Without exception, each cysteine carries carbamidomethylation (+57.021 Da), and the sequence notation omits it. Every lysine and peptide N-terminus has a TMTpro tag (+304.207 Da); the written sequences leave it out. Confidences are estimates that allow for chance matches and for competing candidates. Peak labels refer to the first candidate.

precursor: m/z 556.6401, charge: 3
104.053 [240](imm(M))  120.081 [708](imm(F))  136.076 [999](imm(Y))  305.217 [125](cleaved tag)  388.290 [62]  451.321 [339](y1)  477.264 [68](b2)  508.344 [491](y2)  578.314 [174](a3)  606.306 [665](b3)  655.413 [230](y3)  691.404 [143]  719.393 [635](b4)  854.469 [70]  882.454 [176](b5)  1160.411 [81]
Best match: DGELYMFGK
Confidence: confident, 99%
Alternatives: nothing close
PTMs: only the fixed ones
Chemical formula: C64[13C]14H120N12[15N]4O21S
Calculated monoisotopic mass: 1666.8886 Da
Precursor error: +5.9 ppm
Bonds covered: 7 of 8
From protein: E3 ubiquitin-protein ligase MYCBP2 (Mycbp2, Q7TPH6)
Location: 656-664
Observed mass: 1666.898 Da
Residues the ladder does not order: D1-G2

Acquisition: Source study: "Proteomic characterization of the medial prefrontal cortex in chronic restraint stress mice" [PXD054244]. Species sampled: Mus musculus. Chronic restraint stress was used to model depression in mice, and proteins of the medial prefrontal cortex were compared between stressed and control mice by TMT-labelled quantitative proteomics. Differential proteins were analysed for functional enrichment, pointing to synaptic function, autophagy and Wnt2b/beta-catenin signalling. The sample: material: medial prefrontal cortex. The proteins had been digested by trypsin. The measurements were made on Orbitrap Fusion Lumos.